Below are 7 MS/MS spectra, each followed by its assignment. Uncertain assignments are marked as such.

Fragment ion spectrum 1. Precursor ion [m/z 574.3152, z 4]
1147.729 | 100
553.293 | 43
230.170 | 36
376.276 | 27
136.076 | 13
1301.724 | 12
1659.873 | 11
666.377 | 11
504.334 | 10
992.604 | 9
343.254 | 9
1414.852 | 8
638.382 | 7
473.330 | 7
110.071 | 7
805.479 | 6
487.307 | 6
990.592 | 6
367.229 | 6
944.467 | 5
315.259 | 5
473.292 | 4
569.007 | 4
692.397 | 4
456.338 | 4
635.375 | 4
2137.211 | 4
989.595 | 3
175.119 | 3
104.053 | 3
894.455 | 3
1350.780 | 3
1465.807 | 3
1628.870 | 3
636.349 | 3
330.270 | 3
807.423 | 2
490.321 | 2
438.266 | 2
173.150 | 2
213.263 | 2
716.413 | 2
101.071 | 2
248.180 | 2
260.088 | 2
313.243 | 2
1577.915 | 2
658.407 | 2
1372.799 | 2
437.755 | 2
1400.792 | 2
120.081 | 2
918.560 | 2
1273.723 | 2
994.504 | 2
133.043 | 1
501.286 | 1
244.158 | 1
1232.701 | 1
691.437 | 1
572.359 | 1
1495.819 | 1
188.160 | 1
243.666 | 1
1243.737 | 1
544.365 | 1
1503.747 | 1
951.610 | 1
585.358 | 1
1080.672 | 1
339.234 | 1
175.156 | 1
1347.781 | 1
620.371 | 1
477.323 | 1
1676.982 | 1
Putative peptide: [+229.1629]-HADIYDK[+229.1629]VSGDMQK[+229.1629]
Confidence: almost certain
Close rivals: none
Peak labels: 376.276: y1 | 504.334: y2 | 635.375: y3 | 807.423: y5 | 894.455: y6 | 1350.780: y8 | 1465.807: y9 | 1628.870: y10 | 367.229: b1 | 438.266: b2 | 553.293: b3 | 666.377: b4 | 944.467: b6 | 1301.724: b7 | 1400.792: b8 | 1659.873: b11 | 487.307: y2-NH3 | 244.158: y2-NH3++ | 339.234: a1 | 638.382: a4 | 1273.723: a7 | 1372.799: a8 | 260.088: SGD internal | 473.292: DK[+229.1629] internal | 544.365: K[+229.1629]VS internal | 572.359: DK[+229.1629]V internal | 101.071: imm(Q) | 104.053: imm(M) | 110.071: imm(H) | 136.076: imm(Y) | 230.170: tag ion

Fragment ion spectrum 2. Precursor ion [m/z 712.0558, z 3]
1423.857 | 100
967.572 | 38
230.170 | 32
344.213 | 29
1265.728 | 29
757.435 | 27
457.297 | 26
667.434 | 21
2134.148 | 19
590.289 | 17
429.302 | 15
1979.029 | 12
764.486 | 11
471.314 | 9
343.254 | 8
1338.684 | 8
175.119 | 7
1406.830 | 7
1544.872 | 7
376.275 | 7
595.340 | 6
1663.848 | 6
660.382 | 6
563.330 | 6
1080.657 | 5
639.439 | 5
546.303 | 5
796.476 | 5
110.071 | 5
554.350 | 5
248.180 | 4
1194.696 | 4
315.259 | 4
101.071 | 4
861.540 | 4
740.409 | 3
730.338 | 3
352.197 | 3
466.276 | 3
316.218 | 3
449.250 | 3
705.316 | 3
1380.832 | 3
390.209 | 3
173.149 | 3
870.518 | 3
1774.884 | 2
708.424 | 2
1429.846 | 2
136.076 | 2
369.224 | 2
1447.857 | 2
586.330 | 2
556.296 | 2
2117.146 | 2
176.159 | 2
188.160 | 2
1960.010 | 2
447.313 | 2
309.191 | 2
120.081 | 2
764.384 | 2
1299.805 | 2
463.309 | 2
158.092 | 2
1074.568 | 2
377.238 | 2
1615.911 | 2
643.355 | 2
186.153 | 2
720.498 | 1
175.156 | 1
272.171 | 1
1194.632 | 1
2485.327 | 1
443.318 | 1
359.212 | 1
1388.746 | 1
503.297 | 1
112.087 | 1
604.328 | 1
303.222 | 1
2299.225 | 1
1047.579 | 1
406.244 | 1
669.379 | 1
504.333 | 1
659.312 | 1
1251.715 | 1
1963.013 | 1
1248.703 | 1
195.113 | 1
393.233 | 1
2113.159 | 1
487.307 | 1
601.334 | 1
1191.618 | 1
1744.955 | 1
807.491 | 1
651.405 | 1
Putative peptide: [+229.1629]-LQPLDFK[+229.1629]EN[+0.9840]AEQSR
Confidence: highly likely
Close rivals: none
Peak labels: 175.119: y1 | 390.209: y3 | 590.289: y5 | 705.316: y6 | 1191.618: y8 | 1338.684: y9 | 1663.848: y12 | 343.254: b1 | 471.314: b2 | 796.476: b5 | 1429.846: b8 | 1544.872: b9 | 1615.911: b10 | 1744.955: b11 | 158.092: y1-NH3 | 1774.884: y13-NH3 | 315.259: a1 | 443.318: a2 | 2134.148: precursor | 101.071: imm(Q) | 112.087: imm(R-NH3) | 120.081: imm(F) | 230.170: tag ion

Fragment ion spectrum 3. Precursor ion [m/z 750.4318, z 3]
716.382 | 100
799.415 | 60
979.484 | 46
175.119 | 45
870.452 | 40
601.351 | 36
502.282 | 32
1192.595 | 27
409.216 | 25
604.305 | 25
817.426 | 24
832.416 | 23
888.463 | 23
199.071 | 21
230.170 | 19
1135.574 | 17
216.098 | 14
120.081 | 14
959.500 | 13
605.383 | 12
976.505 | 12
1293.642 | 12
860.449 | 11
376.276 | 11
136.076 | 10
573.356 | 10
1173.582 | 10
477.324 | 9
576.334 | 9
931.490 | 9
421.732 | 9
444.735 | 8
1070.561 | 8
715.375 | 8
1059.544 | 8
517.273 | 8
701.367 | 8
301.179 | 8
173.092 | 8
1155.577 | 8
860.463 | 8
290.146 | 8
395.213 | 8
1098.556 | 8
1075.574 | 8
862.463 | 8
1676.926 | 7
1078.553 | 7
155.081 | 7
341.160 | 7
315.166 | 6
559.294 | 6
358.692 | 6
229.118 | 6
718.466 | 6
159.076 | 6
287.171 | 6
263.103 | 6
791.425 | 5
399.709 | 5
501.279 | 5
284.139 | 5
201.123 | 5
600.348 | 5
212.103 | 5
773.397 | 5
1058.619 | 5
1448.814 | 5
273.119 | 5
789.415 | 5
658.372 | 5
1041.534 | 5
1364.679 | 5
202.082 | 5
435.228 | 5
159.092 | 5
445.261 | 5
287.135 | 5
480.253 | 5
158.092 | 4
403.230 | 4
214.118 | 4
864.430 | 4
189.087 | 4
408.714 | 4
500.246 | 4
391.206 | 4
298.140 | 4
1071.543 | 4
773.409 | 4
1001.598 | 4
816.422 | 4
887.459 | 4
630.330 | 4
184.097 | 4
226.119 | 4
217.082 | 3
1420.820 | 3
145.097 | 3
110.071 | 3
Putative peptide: not identified

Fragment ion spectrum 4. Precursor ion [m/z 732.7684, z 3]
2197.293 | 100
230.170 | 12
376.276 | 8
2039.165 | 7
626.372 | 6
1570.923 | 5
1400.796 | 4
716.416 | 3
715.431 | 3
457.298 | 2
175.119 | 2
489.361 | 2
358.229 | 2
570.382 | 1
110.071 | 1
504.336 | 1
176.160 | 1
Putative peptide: [+229.1629]-GAVIATELK[+229.1629]NN[+0.9840]SYK[+229.1629]
Confidence: about even
Close rivals: [+229.1629]-GAVIATELK[+229.1629]N[+0.9840]NSYK[+229.1629], less likely
Peak labels for the leading candidate: 376.276: y1 | 626.372: y3 | 358.229: b2 | 457.298: b3 | 570.382: b4 | 1570.923: b11 | 230.170: tag ion

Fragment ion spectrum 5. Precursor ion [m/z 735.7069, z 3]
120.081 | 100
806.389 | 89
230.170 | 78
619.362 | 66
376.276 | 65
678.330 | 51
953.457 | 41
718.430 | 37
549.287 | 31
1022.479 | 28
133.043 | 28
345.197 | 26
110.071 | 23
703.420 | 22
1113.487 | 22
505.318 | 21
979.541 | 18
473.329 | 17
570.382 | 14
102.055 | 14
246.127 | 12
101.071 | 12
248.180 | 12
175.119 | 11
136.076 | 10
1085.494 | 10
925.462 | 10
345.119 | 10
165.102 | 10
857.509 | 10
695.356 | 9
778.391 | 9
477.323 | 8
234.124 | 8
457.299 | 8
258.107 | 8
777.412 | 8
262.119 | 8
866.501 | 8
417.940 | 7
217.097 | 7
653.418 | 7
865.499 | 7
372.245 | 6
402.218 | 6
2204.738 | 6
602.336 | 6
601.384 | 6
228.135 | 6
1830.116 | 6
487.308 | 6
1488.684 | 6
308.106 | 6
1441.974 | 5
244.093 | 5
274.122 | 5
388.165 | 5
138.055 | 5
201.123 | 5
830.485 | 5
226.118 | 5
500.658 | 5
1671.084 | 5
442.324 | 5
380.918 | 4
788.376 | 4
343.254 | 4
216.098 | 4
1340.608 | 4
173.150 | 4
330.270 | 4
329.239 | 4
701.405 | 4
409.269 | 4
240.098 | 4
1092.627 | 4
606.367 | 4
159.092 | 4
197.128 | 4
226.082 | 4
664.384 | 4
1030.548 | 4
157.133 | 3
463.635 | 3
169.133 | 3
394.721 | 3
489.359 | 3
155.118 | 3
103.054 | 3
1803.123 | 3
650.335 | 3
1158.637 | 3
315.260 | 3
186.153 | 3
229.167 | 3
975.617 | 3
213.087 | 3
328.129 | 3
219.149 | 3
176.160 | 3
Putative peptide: [+229.1629]-N[+0.9840]GFEQFC[+57.0215]INFVNEK[+229.1629]
Confidence: almost certain
Close rivals: none
Peak labels: 376.276: y1 | 505.318: y2 | 619.362: y3 | 718.430: y4 | 865.499: y5 | 979.541: y6 | 1092.627: y7 | 345.197: b1 | 402.218: b2 | 549.287: b3 | 678.330: b4 | 806.389: b5 | 953.457: b6 | 1113.487: b7 | 1340.608: b9 | 487.308: y2-H2O | 602.336: y3-NH3 | 701.405: y4-NH3 | 788.376: b5-H2O | 650.335: a4 | 778.391: a5 | 925.462: a6 | 1085.494: a7 | 216.098: NE-CO internal | 226.082: NE-H2O internal | 228.135: IN internal | 234.124: NF-CO internal | 240.098: EQ-H2O internal | 244.093: NE internal | 246.127: C[+57.0215]I-CO internal | 258.107: EQ internal | 262.119: NF internal | 274.122: C[+57.0215]I internal | 308.106: FC[+57.0215] internal | 388.165: C[+57.0215]IN internal | 101.071: imm(Q) | 102.055: imm(E) | 120.081: imm(F) | 133.043: imm(C(cam)) | 230.170: tag ion

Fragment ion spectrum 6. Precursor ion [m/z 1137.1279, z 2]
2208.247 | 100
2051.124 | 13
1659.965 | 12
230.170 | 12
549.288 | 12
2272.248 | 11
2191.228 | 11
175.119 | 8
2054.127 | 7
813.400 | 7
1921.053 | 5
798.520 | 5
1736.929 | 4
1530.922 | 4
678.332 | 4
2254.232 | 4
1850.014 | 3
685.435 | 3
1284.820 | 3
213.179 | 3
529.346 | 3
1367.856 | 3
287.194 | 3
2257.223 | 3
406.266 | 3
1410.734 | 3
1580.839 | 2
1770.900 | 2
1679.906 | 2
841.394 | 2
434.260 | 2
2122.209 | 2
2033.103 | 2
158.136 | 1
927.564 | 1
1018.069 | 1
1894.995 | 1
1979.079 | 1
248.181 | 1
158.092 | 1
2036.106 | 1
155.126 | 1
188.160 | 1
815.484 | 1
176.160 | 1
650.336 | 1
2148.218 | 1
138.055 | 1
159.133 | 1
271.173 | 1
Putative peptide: [+229.1629]-GFDEYM[+15.9949]K[+229.1629]ELGVGIALR via the M+1 peak
Confidence: almost certain
Close rivals: none
Peak labels: 175.119: y1 | 529.346: y5 | 685.435: y7 | 798.520: y8 | 927.564: y9 | 1284.820: y10 | 287.194: b1 | 434.260: b2 | 549.288: b3 | 678.332: b4 | 841.394: b5 | 158.092: y1-NH3 | 271.173: y2-NH3 | 1367.856: y11-CH4SO | 1530.922: y12-CH4SO | 1659.965: y13-CH4SO | 1410.734: b8-CH4SO | 1580.839: b10-CH4SO | 1679.906: b11-CH4SO | 1736.929: b12-CH4SO | 1850.014: b13-CH4SO | 1921.053: b14-CH4SO | 406.266: a2 | 650.336: a4 | 813.400: a5 | 2272.248: precursor | 230.170: tag ion

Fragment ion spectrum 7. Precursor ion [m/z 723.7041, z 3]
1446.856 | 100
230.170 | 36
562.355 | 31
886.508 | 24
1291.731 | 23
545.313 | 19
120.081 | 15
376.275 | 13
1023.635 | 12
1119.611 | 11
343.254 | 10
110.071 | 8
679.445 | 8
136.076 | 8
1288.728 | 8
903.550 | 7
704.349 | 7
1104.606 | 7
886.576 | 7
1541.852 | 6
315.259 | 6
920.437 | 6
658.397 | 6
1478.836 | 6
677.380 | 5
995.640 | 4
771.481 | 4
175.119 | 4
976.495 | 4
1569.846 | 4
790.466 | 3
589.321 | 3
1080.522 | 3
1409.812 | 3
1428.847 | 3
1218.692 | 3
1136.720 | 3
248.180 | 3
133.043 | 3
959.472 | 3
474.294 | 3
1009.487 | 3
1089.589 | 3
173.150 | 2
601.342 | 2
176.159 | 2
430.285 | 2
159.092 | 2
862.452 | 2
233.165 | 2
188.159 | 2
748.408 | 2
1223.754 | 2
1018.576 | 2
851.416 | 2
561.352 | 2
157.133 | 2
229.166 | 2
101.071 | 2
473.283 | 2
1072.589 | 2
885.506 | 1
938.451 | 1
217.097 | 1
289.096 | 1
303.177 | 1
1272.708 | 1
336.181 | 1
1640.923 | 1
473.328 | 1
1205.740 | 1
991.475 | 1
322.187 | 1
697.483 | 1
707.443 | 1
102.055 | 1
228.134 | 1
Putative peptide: [+229.1629]-LMN[+0.9840]DFSAALNNFQAVQR
Confidence: almost certain
Close rivals: none
Peak labels: 175.119: y1 | 303.177: y2 | 473.283: y4 | 601.342: y5 | 748.408: y6 | 862.452: y7 | 976.495: y8 | 1089.589: y9 | 343.254: b1 | 474.294: b2 | 589.321: b3 | 704.349: b4 | 851.416: b5 | 938.451: b6 | 1009.487: b7 | 1080.522: b8 | 959.472: y8-NH3 | 920.437: b6-H2O | 991.475: b7-H2O | 315.259: a1 | 101.071: imm(Q) | 120.081: imm(F) | 230.170: tag ion

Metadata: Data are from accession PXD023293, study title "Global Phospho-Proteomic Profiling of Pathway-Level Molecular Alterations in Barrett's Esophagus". Species of origin: Homo sapiens. Protease for the digest: trypsin. The mass spectrometer used for acquisition was Q Exactive HF-X. The peak lists were processed by MaxQuant, which moves fragments of known charge to their 1+ m/z.